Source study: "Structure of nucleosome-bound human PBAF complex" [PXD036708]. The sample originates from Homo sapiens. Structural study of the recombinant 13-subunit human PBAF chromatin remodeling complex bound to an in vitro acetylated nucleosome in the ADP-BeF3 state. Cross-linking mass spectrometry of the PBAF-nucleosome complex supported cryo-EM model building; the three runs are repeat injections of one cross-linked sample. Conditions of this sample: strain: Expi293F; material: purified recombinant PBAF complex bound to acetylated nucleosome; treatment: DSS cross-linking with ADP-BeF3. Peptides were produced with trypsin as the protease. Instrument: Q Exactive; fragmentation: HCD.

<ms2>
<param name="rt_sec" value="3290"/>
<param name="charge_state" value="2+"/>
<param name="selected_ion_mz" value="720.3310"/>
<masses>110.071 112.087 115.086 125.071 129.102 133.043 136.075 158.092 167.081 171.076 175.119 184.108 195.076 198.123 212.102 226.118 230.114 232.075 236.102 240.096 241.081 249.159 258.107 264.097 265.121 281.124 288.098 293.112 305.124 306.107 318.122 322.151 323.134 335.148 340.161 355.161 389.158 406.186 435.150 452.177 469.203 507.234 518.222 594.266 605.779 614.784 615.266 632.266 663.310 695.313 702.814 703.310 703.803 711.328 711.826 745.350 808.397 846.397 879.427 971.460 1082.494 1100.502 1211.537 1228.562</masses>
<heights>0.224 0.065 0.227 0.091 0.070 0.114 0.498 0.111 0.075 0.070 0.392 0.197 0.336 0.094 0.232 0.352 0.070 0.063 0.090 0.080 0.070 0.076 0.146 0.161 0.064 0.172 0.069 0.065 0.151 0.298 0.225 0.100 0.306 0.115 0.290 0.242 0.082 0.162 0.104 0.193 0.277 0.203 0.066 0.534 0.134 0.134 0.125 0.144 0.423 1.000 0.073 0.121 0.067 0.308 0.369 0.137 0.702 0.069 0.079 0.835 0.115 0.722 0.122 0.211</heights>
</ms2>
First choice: NPQEYLTSTAC[Carbamidomethyl]R (high)
Mods: carbamidomethylation on C11; Formula: C59H94N18O22S; Monoisotopic mass: 1438.6511 Da; Error: -2.5 ppm; Explained intensity: 82%; Backbone bonds with an ion: 11 of 11; Observed mass: 1438.647 Da
Labelled peaks: 112.087 -> immonium R-NH3; 133.043 -> immonium C(cam); 136.075 -> immonium Y; 158.092 -> y(1)-NH3; 175.119 -> y(1); 184.108 -> a(2); 195.076 -> b(2)-NH3; 198.123 -> PQ-CO internal; 212.102 -> b(2); 226.118 -> PQ internal; 230.114 -> QE-CO internal; 232.075 -> AC[Carbamidomethyl] internal; 240.096 -> QE-H2O internal; 258.107 -> QE internal; 293.112 -> EY internal; 318.122 -> y(2)-NH3; 322.151 -> b(3)-H2O; 323.134 -> b(3)-NH3; 335.148 -> y(2); 340.161 -> b(3); 355.161 -> PQE internal; 389.158 -> y(3)-NH3; 406.186 -> y(3); 452.177 -> b(4)-NH3; 469.203 -> b(4); 507.234 -> y(4); 518.222 -> PQEY internal; 594.266 -> y(5); 605.779 -> y(10)-H2O 2+; 614.784 -> y(10) 2+; 632.266 -> b(5); 663.310 -> y(11) 2+; 695.313 -> y(6); 711.328 -> parent-H2O 2+; 711.826 -> parent-H2O 2+ iso1; 745.350 -> b(6); 808.397 -> y(7); 846.397 -> b(7); 971.460 -> y(8); 1082.494 -> y(9)-H2O; 1100.502 -> y(9); 1211.537 -> y(10)-NH3; 1228.562 -> y(10)